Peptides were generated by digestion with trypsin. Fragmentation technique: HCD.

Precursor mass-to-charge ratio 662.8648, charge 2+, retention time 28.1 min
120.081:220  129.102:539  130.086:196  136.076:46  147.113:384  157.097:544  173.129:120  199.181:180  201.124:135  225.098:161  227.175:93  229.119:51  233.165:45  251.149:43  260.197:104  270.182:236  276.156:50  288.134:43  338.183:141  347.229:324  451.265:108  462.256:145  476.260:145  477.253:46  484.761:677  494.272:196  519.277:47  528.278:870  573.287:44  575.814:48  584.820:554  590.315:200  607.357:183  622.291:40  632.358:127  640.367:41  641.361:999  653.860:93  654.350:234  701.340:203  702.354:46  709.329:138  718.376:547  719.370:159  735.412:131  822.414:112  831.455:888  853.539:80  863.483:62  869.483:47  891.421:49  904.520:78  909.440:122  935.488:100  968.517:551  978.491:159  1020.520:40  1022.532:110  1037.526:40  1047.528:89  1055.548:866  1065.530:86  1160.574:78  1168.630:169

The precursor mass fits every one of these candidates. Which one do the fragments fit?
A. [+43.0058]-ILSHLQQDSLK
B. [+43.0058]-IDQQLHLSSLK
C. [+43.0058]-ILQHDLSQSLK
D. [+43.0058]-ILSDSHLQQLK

[+43.0058]-ILSHLQQDSLK, labeled A. Matching b and y ions: 19 for A, 8 for B, 11 for C and 11 for D.

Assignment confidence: firm
Identified fragments: y1 = 147.11 | y2 = 260.20 | y3 = 347.23 | y4 = 462.26 | y5 = 590.32 | y6 = 718.38 | y7 = 831.46 | y8 = 968.52 | y8(2+) = 484.76 | y9 = 1055.55 | y9(2+) = 528.28 | y10 = 1168.63 | y10(2+) = 584.82 | b1 = 157.10 | b2 = 270.18 | b4 = 494.27 | b5 = 607.36 | b6 = 735.41 | b9 = 1065.53 | y1-NH3 = 130.09 | y5-NH3 = 573.29 | y6-NH3 = 701.34 | y9-H2O(2+) = 519.28 | y10-H2O(2+) = 575.81 | b4-H2O = 476.26 | b9-H2O = 1047.53 | a1 = 129.10 | p-H2O(2+) = 653.86 | p-NH3(2+) = 654.35 | internal-LS-CO = 173.13 | internal-LS = 201.12 | internal-SH = 225.10 | internal-HL = 251.15 | internal-LSH = 338.18 | internal-LSHL = 451.27